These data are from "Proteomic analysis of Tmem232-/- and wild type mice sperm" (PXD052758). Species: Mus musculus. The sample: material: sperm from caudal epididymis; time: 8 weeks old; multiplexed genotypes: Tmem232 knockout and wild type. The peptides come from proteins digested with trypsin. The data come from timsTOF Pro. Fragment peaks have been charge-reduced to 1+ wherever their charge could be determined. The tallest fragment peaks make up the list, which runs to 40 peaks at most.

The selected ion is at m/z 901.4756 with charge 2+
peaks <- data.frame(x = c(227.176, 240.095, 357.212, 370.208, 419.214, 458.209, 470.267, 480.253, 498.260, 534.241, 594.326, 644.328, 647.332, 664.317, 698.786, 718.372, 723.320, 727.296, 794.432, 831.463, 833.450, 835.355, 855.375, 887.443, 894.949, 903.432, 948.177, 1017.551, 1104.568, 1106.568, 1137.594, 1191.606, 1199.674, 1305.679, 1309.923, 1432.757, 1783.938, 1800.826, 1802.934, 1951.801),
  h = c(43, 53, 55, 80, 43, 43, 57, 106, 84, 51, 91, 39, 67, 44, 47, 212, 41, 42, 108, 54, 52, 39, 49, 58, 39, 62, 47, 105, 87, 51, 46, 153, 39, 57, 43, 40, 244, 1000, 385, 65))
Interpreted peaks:
* 370.208 = b3
* 480.253 = b4-H2O
* 498.260 = b4
* 594.326 = b5-NH3
* 644.328 = y11-NH3 2+
* 647.332 = y5
* 718.372 = y6
* 831.463 = y7
* 1017.551 = y8
* 1104.568 = y9
* 1137.594 = b10-H2O
* 1191.606 = y10
* 1432.757 = y12
Peptide call: QLQQLSSWLALTEER, very strong, 99%
Elemental formula: C79H128N22O26
Error: -0.2 ppm
Matched intensity: 29%
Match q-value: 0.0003
Protein's organism: Mus musculus
Neutral mass: 1800.937 Da
Order not fixed by the main ion series: Q1-Q3, L11-R15